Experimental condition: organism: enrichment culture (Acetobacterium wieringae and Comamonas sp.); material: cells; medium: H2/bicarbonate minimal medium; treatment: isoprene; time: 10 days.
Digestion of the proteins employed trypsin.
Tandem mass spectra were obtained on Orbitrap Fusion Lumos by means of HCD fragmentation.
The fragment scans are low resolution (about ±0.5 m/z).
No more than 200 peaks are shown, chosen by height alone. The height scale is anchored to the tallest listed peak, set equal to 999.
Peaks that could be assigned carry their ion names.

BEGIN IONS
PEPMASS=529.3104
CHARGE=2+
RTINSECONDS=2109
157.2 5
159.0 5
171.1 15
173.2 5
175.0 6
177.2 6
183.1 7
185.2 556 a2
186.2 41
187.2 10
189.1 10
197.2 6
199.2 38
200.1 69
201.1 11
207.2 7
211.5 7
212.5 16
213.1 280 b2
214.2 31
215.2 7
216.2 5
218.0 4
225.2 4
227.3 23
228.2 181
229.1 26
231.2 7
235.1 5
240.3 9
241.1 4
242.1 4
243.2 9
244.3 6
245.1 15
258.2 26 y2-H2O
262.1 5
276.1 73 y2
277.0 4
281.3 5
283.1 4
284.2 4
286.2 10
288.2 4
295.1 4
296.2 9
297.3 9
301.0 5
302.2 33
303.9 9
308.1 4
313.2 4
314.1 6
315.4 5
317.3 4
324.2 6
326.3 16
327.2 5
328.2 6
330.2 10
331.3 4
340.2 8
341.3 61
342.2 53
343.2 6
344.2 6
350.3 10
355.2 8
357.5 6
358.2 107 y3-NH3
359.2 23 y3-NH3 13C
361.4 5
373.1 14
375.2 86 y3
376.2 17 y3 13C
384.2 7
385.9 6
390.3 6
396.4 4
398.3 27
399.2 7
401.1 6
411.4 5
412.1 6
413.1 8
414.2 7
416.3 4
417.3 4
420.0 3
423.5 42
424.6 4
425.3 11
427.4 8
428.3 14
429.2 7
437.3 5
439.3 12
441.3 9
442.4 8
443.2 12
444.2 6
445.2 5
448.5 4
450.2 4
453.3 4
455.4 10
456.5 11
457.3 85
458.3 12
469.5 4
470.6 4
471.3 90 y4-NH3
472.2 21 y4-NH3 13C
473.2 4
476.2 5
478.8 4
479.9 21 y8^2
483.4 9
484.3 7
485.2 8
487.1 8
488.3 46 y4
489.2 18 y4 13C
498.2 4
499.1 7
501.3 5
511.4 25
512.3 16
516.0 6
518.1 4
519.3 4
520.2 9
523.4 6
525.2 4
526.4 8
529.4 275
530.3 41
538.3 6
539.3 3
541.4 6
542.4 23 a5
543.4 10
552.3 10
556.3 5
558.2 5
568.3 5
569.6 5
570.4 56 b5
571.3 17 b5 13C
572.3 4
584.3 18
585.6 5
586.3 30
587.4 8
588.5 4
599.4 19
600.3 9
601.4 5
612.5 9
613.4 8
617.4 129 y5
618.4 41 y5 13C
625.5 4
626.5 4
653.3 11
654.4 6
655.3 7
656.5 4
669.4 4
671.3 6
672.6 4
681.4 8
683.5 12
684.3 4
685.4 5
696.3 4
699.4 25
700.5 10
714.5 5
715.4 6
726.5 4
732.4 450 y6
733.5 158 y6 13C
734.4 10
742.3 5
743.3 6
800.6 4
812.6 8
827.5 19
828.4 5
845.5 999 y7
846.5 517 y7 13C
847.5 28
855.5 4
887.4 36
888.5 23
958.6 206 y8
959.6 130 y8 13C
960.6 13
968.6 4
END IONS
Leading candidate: VLIDELVEK
Certainty: 99%
Mods: none; Calculated monoisotopic mass: 1056.6067 Da; Matched intensity: 64%; Backbone bonds with an ion: 7 of 8; Stretches of unproven order: E8-K9